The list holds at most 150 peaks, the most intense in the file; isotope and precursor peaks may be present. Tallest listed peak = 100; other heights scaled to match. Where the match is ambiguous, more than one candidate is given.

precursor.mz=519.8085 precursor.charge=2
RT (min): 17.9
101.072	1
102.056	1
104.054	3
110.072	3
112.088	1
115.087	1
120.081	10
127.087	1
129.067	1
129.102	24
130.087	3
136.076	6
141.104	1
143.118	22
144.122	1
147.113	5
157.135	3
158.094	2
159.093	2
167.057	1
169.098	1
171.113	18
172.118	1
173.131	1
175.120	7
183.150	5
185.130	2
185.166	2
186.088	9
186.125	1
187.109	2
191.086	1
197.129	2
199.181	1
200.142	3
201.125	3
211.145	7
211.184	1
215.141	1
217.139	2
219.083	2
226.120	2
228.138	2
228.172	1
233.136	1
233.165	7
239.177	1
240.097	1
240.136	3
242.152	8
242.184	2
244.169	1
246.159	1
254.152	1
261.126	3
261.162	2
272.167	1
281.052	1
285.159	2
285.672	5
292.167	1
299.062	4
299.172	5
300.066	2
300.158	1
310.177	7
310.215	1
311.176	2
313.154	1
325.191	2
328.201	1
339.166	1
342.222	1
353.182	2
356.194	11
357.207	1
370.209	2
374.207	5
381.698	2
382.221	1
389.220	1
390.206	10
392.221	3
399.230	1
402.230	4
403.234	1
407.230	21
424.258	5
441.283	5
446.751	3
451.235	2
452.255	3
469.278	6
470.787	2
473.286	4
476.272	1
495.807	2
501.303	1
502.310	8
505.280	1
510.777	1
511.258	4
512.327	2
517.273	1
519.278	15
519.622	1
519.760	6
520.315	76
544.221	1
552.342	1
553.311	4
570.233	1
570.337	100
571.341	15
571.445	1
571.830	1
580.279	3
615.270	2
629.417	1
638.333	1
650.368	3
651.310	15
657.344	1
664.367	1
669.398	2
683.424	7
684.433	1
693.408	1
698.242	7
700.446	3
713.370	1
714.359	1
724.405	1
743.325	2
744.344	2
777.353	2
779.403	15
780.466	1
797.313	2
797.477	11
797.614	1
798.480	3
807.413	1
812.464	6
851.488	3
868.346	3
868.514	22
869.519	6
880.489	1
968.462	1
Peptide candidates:
1) AVANIPGAVAR: 0.99
Formula: C45H79N15O13
Theoretical neutral mass: 1037.5982 Da
Cleavages seen: 7 of 10
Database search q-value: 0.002
Source protein: Alanine dehydrogenase (ald, Q6LX40)
Residues: 298-308
Observed mass: 1037.602 Da
Termini: one end was not made by the enzyme
Assignments:
  570.337 y6
  143.118 a2
  868.514 y9
  171.113 b2
  571.341 y6 M+1
  356.194 b4
  797.477 y8
  186.088 int(AN)
  242.152 b3
  211.145 int(IP)
  683.424 y7
  175.120 y1
  869.519 y9 M+1
  469.278 b5
  285.672 y6++
  183.150 int(IP-CO)
  299.172 int(ANI)
  441.283 a5
  473.286 y5
  553.311 y6-NH3
  851.488 y9-NH3
  798.480 y8 M+1
  200.142 int(NI-CO)
  452.255 b5-NH3
  158.094 y1-NH3
  285.159 int(VAN)
  325.191 int(NIP)
  228.138 int(NI)
  226.120 int(PGA)
  101.072 int(GA-CO)
  172.118 b2 M+1
  399.230 y8++
  339.166 b4-NH3
  328.201 y3-NH3
  684.433 y7 M+1
  129.067 int(GA)
  246.159 y2
  144.122 a2 M+1
  342.222 y7++
  112.088 immonium R-NH3

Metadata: Species in the dataset: Nitratidesulfovibrio vulgaris str. Hildenborough and Methanococcus maripaludis S2. Sample details: treatment: monoculture; material: whole cells; medium: CCMA medium, anaerobic, 37 °C; time: stationary phase. Digestion of the proteins employed trypsin. Fragmentation by HCD; spectra measured on Orbitrap Exploris 480.